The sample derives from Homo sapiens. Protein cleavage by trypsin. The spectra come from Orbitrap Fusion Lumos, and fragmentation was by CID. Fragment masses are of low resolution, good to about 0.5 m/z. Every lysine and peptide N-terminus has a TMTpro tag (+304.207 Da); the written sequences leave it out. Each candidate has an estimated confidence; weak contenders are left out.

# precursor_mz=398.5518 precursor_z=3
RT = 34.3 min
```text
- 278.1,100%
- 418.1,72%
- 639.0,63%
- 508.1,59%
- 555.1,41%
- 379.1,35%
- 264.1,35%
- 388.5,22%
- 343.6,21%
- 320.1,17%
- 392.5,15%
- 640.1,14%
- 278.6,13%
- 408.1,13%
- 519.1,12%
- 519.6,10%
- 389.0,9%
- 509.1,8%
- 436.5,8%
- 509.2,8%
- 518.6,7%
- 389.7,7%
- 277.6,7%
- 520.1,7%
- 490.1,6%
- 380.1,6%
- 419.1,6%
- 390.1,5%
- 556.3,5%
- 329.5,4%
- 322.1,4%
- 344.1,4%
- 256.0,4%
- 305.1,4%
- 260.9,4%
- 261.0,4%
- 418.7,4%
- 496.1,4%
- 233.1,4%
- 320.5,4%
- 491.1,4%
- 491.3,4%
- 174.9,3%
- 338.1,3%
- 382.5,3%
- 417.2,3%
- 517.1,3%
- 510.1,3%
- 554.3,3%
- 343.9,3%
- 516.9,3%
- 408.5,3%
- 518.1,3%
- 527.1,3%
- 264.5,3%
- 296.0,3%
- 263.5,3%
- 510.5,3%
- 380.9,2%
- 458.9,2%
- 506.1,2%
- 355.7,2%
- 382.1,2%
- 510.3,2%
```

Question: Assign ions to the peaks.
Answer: 174.9 y1, 322.1 y2, 379.1 y3, 508.1 y4, 639.0 y5, 320.1 y5^2+, 388.5 y6^2+, 418.1 b1, 555.1 b2, 278.1 b2^2+, 343.6 b3^2+, 408.1 b4^2+, 392.5 precursor-H2O^3+, 380.1 y3 isotope, 509.1 y4 isotope, 556.3 b2 isotope, 640.1 y5 isotope

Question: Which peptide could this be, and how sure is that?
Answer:
- LHMEGFR | 99%

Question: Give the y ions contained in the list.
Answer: y1, y2, y3, y4, y5 and y6.